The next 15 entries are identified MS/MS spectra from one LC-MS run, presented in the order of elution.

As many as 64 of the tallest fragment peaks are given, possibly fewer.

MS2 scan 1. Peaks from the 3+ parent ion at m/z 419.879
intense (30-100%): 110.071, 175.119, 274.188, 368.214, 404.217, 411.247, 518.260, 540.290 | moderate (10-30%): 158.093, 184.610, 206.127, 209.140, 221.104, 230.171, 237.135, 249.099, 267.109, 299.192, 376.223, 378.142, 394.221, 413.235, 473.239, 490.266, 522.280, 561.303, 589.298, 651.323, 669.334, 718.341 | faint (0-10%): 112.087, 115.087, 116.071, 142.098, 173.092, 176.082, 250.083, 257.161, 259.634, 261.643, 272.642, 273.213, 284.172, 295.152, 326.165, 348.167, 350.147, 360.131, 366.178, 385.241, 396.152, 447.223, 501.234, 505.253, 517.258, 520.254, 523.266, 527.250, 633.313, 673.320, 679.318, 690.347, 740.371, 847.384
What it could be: {"[+229.1629]-C[+71.0371]NAEEHVR": 0.90}
Assignments:
110.071: imm. H
112.087: imm. R-NH3
158.093: y1-NH3
175.119: y1
206.127: y3++
209.140: HV-CO internal
230.171: whole tag
237.135: HV internal
249.099: EH-H2O internal
257.161: y2-NH3
261.643: y4-H2O++
267.109: EH internal
274.188: y2
326.165: y5-H2O++
348.167: EHV-H2O internal
366.178: EHV internal
376.223: a1
378.142: EEH-H2O internal
394.221: y3-NH3
396.152: EEH internal
404.217: b1
411.247: y3
490.266: a2
501.234: b2-NH3
518.260: b2
522.280: y4-H2O
523.266: y4-NH3
540.290: y4
561.303: a3
589.298: b3
651.323: y5-H2O
669.334: y5
690.347: a4
718.341: b4
740.371: y6
847.384: b5

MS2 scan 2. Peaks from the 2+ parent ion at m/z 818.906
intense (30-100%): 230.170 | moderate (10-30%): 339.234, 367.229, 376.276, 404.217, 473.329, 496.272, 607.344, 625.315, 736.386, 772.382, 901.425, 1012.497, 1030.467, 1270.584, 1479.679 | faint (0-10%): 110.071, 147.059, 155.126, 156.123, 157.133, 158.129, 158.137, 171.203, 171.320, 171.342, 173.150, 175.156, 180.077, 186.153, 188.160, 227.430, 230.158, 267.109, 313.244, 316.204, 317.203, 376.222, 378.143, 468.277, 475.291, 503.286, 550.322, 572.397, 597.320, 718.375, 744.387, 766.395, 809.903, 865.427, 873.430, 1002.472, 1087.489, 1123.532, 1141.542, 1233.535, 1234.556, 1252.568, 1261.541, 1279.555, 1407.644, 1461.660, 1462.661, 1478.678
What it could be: {"[+229.1629]-HEEFEEGC[+71.0371]K[+229.1629]": 0.90}
Assignments:
110.071: imm. H
230.170: whole tag
339.234: a1
367.229: b1
376.276: y1
468.277: a2
496.272: b2
550.322: y2
597.320: a3
607.344: y3
625.315: b3
718.375: y4-H2O
736.386: y4
744.387: a4
772.382: b4
809.903: parent-H2O++
865.427: y5
873.430: a5
901.425: b5
1002.472: a6
1012.497: y6
1030.467: b6
1087.489: b7
1123.532: y7-H2O
1141.542: y7
1233.535: a8
1252.568: y8-H2O
1261.541: b8
1270.584: y8

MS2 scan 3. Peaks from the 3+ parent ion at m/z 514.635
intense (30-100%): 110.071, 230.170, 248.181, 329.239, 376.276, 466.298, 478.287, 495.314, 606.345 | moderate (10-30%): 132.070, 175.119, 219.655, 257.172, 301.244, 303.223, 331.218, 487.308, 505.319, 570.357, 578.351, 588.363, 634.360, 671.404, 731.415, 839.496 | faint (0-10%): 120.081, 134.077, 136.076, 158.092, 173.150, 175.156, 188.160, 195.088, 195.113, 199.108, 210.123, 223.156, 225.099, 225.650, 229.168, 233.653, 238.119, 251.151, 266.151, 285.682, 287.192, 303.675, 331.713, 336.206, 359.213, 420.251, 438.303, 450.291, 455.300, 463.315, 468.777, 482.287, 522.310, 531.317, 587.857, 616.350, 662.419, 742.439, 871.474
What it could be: {"(+229.16)-TFQPPATGHK(+229.16)": 0.99}
Calculated monoisotopic mass: 1540.8768 Da
Assignments:
110.071: imm. H
120.081: imm. F
195.088: GH internal
195.113: PP internal
230.170: whole tag
257.172: y2++
266.151: PPA internal
285.682: y3++
303.223: a1
331.218: b1
336.206: y4++
376.276: y1
420.251: y6++
450.291: a2
468.777: y7++
478.287: b2
570.357: y3
578.351: a3
606.345: b3
671.404: y4
742.439: y5
839.496: y6

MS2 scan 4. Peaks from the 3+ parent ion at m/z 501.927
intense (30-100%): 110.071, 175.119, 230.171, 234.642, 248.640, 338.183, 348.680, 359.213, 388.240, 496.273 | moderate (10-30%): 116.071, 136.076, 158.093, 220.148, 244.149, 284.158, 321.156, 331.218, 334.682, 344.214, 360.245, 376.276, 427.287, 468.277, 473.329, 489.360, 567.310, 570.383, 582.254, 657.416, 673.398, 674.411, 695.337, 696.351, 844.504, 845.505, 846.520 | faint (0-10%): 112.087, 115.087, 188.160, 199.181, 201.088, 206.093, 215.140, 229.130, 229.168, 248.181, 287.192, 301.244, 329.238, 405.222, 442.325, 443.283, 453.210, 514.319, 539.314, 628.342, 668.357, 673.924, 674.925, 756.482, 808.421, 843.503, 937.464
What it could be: {"(+229.16)-EHAELIEDYR": 0.99}
Calculated monoisotopic mass: 1502.7568 Da
Assignments:
110.071: imm. H
112.087: imm. R-NH3
136.076: imm. Y
158.093: y1-NH3
175.119: y1
201.088: AE internal
230.171: whole tag
248.640: b2++
284.158: b3++
321.156: y2-NH3
331.218: a1
338.183: y2
348.680: b4++
359.213: b1
405.222: b5++
453.210: y3
468.277: a2
496.273: b2
539.314: a3
567.310: b3
582.254: y4
668.357: a4
695.337: y5
696.351: b4
808.421: y6
937.464: y7

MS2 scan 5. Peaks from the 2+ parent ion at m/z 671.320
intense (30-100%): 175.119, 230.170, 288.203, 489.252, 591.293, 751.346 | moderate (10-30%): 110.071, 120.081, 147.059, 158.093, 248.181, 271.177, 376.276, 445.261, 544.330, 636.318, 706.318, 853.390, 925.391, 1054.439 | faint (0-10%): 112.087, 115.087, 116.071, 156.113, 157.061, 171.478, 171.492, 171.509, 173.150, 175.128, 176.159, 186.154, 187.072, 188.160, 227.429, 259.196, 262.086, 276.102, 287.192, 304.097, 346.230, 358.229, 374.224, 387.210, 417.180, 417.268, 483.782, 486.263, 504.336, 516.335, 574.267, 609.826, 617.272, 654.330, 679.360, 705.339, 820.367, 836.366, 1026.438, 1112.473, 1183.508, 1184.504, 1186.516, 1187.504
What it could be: {"[+229.1629]-GSDFDC[+71.0371]ELR": 0.90}
Assignments:
112.087: imm. R-NH3
120.081: imm. F
158.093: y1-NH3
175.119: y1
230.170: whole tag
259.196: a1
271.177: y2-NH3
276.102: C[+71.0371]E-CO internal
287.192: b1
288.203: y2
304.097: C[+71.0371]E internal
346.230: a2
374.224: b2
417.180: C[+71.0371]EL internal
489.252: b3
574.267: y4-NH3
591.293: y4
636.318: b4
706.318: y5
751.346: b5
836.366: y6-NH3
853.390: y6
925.391: b6
1026.438: a7
1054.439: b7

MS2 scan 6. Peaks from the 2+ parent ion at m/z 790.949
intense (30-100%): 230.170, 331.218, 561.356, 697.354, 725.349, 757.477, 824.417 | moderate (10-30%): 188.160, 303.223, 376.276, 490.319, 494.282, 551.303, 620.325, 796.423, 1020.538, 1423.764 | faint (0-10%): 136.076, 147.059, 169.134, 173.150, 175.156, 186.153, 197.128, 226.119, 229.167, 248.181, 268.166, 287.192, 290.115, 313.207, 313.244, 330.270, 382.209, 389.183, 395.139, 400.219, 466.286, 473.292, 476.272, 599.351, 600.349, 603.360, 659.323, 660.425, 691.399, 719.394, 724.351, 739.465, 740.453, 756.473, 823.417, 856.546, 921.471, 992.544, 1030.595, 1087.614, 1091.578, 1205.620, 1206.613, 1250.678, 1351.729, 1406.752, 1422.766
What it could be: {"[+229.1629]-TYGC[+71.0371]VPVANK[+229.1629]": 0.90}
Assignments:
136.076: imm. Y
169.134: VP-CO internal
197.128: VP internal
230.170: whole tag
268.166: PVA internal
303.223: a1
331.218: b1
376.276: y1
382.209: PVAN internal
395.139: YGC[+71.0371] internal
466.286: a2
473.292: y2-NH3
476.272: b2-H2O
490.319: y2
494.282: b2
551.303: b3
561.356: y3
660.425: y4
697.354: a4
725.349: b4
740.453: y5-NH3
757.477: y5
796.423: a5
824.417: b5
856.546: y6
921.471: b6
992.544: a7
1020.538: b7
1030.595: y7
1087.614: y8
1091.578: b8
1205.620: b9
1250.678: y9

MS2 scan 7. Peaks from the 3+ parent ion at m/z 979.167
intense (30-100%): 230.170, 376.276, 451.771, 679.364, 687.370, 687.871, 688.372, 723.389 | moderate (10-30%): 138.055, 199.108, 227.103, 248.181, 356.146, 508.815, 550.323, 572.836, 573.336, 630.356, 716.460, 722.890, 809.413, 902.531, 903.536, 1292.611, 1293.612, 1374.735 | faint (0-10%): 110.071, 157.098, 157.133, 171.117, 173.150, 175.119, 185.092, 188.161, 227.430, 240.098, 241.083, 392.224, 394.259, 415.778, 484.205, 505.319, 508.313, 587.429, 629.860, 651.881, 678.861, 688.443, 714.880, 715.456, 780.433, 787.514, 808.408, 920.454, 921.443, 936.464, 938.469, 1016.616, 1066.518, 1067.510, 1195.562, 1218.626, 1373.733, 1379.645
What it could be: {"[+229.1629]-K[+229.1629]AEDIENDALSPEEQEEC[+71.0371]K[+229.1629]": 0.90}
Assignments:
230.170: whole tag
356.146: PEE internal
376.276: y1
394.259: b3++
451.771: b4++
484.205: PEEQ internal
508.313: b5++
508.815: b5++ M+1
550.323: y2
572.836: b6++
573.336: b6++ M+1
587.429: b1
629.860: b7++
678.861: b8-NH3++
679.364: y3
687.370: b8++
722.890: b9++
787.514: b3
808.408: y4
902.531: b4
903.536: b4 M+1
936.464: y5
1373.733: b8

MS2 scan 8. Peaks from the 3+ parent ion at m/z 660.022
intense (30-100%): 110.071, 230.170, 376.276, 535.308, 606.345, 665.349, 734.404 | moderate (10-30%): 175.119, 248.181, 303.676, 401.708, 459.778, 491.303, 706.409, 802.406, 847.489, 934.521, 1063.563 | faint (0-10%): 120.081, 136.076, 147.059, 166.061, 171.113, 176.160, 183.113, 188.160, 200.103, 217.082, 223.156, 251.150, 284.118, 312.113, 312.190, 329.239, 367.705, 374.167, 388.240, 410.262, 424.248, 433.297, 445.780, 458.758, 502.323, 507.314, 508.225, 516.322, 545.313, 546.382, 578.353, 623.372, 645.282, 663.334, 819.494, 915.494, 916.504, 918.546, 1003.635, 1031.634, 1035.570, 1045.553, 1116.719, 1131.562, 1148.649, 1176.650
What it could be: {"[+229.1629]-GTFAQLSELHC[+71.0371]DK[+229.1629]": 0.90}
Assignments:
110.071: imm. H
120.081: imm. F
200.103: AQ internal
217.082: SE internal
223.156: LH-CO internal
230.170: whole tag
251.150: LH internal
284.118: HC[+71.0371]-CO internal
312.113: HC[+71.0371] internal
376.276: y1
388.240: b2
401.708: y4++
491.303: y2
507.314: a3
535.308: b3
578.353: a4
606.345: b4
665.349: y3
706.409: a5
734.404: b5
802.406: y4
819.494: a6
847.489: b6
915.494: y5
916.504: b7-H2O
934.521: b7
1035.570: a8
1045.553: b8-H2O
1063.563: b8
1131.562: y7
1148.649: a9
1176.650: b9

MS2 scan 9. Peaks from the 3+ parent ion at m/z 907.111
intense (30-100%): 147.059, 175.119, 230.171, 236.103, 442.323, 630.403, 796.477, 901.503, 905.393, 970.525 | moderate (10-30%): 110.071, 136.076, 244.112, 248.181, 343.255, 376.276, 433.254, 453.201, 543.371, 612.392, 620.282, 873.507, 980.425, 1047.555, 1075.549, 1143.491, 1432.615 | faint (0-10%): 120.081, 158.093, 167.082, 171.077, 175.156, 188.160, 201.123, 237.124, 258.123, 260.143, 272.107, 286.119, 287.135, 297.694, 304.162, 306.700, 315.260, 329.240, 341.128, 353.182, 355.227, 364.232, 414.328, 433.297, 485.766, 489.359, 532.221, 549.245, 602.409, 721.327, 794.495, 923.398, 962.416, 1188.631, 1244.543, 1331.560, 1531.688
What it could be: {"[+229.1629]-LVTSPC[+71.0371]C[+71.0371]IVTSTYGW[+15.9949]TANMER": 0.90}
Assignments:
136.076: imm. Y
158.093: y1-NH3
175.119: y1
201.123: VT internal
230.171: whole tag
244.112: PC[+71.0371]-CO internal
272.107: PC[+71.0371] internal
287.135: y2-NH3
304.162: y2
315.260: a1
343.255: b1
414.328: a2
442.323: b2
453.201: y7-H2O++
532.221: y4-NH3
543.371: b3
549.245: y4
602.409: a4
612.392: b4-H2O
620.282: y5
630.403: b4
721.327: y6
873.507: a6
901.503: b6
905.393: y7-H2O
923.398: y7
962.416: y8-H2O
980.425: y8
1047.555: a7
1075.549: b7
1143.491: y9
1188.631: b8
1244.543: y10
1331.560: y11
1432.615: y12
1531.688: y13

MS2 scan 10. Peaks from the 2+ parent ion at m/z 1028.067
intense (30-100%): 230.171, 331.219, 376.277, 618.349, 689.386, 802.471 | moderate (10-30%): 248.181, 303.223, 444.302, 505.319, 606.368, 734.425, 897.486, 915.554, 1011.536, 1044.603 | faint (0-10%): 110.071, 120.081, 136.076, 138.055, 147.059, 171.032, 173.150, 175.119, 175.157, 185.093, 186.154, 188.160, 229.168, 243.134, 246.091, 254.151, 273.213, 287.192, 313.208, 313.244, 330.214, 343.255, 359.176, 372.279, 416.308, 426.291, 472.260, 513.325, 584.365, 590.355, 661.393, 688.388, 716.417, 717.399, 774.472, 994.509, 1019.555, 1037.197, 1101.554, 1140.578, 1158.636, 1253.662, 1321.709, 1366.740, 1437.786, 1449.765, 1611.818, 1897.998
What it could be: {"[+229.1629]-TIC[+71.0371]AILENYQTEK[+229.1629]": 0.90}
Assignments:
136.076: imm. Y
230.171: whole tag
243.134: LE internal
246.091: C[+71.0371]A internal
303.223: a1
331.219: b1
359.176: IC[+71.0371]A internal
376.277: y1
416.308: a2
426.291: b2-H2O
444.302: b2
472.260: IC[+71.0371]AI internal
505.319: y2
590.355: a3
606.368: y3
618.349: b3
661.393: a4
689.386: b4
716.417: y4-H2O
717.399: y4-NH3
734.425: y4
774.472: a5
802.471: b5
897.486: y5
915.554: b6
994.509: y6-NH3
1011.536: y6
1019.555: parent-NH3++
1044.603: b7
1140.578: y7
1158.636: b8
1253.662: y8
1321.709: b9
1366.740: y9
1437.786: y10
1449.765: b10
1611.818: y11

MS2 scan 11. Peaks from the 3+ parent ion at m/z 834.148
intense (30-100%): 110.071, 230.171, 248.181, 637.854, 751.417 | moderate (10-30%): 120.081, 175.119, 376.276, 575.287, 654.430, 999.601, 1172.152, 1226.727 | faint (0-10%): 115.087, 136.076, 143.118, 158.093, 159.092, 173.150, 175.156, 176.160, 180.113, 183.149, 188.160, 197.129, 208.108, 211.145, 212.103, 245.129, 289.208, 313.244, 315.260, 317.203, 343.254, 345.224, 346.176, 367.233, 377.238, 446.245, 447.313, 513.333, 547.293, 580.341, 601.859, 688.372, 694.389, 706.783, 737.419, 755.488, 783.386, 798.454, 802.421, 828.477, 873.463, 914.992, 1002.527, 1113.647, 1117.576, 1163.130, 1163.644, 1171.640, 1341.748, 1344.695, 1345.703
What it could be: {"(+229.16)-SEELNK(+229.16)DLNPFTPLVGIR": 0.99}
Calculated monoisotopic mass: 2499.4103 Da
Assignments:
120.081: imm. F
158.093: y1-NH3
175.119: y1
183.149: PL-CO internal
211.145: PL internal
212.103: NP internal
230.171: whole tag
245.129: PF internal
289.208: a1
317.203: b1
345.224: y3
346.176: PFT internal
367.233: PLVG internal
446.245: b2
547.293: a3
575.287: b3
580.341: b6++
637.854: b7++
654.430: y6
688.372: b4
694.389: b8++
751.417: b9++
802.421: b5
828.477: parent-NH3+++
914.992: b12-H2O++
999.601: y9
1113.647: y10
1226.727: y11
1341.748: y12

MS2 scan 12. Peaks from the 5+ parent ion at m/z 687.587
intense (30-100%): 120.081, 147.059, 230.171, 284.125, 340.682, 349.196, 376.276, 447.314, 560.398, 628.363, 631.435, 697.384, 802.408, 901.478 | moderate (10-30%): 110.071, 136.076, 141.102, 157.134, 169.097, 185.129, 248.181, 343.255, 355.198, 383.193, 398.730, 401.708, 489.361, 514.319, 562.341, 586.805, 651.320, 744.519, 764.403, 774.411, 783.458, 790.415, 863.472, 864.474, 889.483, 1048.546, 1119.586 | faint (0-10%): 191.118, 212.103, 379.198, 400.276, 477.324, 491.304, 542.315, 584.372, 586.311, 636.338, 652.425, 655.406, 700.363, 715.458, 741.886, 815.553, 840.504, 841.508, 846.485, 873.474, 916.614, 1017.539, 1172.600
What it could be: {"[+229.1629]-LGNNC[+71.0371]VFAPADVTSEK[+229.1629]DVQTALALAK[+229.1629]": 0.90}
Assignments:
120.081: imm. F
141.102: AP-CO internal
157.134: AL-CO internal
169.097: AP internal
185.129: AL internal
230.171: whole tag
284.125: PAD internal
343.255: b1
376.276: y1
383.193: PADV internal
400.276: b2
447.314: y2
514.319: b3
560.398: y3
628.363: b4
631.435: y4
744.519: y5
774.411: a5
802.408: b5
815.553: y6
901.478: b6
1048.546: b7
1119.586: b8

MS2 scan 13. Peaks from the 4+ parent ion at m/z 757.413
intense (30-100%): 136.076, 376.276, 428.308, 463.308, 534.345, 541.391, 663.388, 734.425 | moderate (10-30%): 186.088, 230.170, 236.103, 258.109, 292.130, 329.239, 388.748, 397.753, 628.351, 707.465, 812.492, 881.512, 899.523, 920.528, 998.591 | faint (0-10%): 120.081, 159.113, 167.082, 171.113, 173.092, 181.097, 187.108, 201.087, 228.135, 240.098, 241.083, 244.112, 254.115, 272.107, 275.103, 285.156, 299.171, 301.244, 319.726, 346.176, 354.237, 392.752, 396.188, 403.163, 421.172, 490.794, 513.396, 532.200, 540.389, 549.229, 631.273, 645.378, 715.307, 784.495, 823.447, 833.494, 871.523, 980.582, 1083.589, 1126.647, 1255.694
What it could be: {"[+229.1629]-VVLPC[+71.0371]SVQEYQVGQLYSVAEASK[+229.1629]": 0.90}
Assignments:
136.076: imm. Y
159.113: SV-CO internal
171.113: VA internal
173.092: AE-CO internal
186.088: GQ internal
187.108: SV internal
201.087: AE internal
228.135: VQ internal
230.170: whole tag
240.098: QE-H2O internal
244.112: PC[+71.0371]-CO internal
258.109: QE internal
272.107: PC[+71.0371] internal
285.156: QVG internal
292.130: YQ internal
299.171: GQL internal
301.244: a1
329.239: b1
376.276: y1
403.163: QEY-H2O internal
421.172: QEY internal
428.308: b2
463.308: y2
513.396: a3
534.345: y3
541.391: b3
549.229: QEYQ internal
645.378: y4-H2O
663.388: y4
715.307: PC[+71.0371]SVQE internal
734.425: y5
784.495: a5
812.492: b5
833.494: y6
871.523: a6
881.512: b6-H2O
899.523: b6
920.528: y7
980.582: b7-H2O
998.591: b7
1083.589: y8
1126.647: b8
1255.694: b9

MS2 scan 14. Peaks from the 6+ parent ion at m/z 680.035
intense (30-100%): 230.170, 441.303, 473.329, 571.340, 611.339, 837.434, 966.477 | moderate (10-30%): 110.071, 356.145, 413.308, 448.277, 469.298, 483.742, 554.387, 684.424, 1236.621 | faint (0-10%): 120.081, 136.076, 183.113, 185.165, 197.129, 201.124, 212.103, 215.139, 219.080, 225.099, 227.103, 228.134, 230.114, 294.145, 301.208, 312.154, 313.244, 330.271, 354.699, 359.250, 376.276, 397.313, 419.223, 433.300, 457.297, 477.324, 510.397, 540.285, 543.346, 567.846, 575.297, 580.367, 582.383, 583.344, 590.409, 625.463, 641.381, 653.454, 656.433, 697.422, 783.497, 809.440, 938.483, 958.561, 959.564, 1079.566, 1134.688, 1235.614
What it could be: {"[+229.1629]-AVGNIVTGTDEQTQVVLNC[+71.0371]DVLSHFPNLLSHPK[+229.1629]": 0.90}
Assignments:
110.071: imm. H
120.081: imm. F
230.170: whole tag
301.208: b1
359.250: y1-NH3
376.276: y1
457.297: b3
473.329: y2
543.346: a4
567.846: y8++
571.340: b4
641.381: y9++
656.433: a5
684.424: b5
697.422: y4
783.497: b6
1134.688: y8

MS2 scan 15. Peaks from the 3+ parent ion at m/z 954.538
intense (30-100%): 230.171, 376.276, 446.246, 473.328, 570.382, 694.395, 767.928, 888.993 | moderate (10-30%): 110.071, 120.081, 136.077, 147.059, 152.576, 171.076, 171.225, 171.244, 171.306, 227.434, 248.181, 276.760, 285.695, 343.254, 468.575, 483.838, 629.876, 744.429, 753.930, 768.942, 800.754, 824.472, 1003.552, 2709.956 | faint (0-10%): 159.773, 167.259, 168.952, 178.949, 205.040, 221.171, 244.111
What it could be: {"[+229.1629]-TDVNK[+229.1629]IEEFLEEVLC[+71.0371]PPK[+229.1629]": 0.90}
Assignments:
120.081: imm. F
230.171: whole tag
285.695: y3++
376.276: y1
446.246: b2
473.328: y2
570.382: y3
629.876: b7++
694.395: b8++
744.429: y4
767.928: b9++
824.472: b10++
888.993: b11++

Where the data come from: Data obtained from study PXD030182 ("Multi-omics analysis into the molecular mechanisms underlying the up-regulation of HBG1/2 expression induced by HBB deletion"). Organism of origin: Homo sapiens. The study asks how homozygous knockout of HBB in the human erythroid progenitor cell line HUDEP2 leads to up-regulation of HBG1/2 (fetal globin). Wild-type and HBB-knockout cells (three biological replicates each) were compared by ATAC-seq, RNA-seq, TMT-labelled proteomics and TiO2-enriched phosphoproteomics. FASP trypsin digestion, 6-plex TMT labelling, HPLC peptide fractionation, TiO2 phosphopeptide enrichment; nano-LC (EASY-nLC 1000) C18 gradient with formic acid/acetonitrile, Orbitrap Exploris 480, DDA top-15 HCD. Recorded for this sample: strain: HUDEP2; material: cells; mixed conditions: wild type and HBB knockout. Digest: trypsin. Precursor fragmentation: HCD.